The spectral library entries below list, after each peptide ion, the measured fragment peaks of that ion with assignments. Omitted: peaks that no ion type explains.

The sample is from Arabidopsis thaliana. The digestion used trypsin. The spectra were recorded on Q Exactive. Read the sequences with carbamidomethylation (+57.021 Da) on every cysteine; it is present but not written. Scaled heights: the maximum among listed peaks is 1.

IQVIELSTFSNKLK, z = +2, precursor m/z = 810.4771
589.378 0.136 (y5)
640.378 0.080 (y11^2+)
837.476 0.097 (y7)
924.519 0.326 (y8)
1037.604 0.299 (y9)
1166.651 0.848 (y10)
1262.688 0.154 (y11-17)
1279.739 0.852 (y11)
1378.805 1.000 (y12)
Reliability: 0.99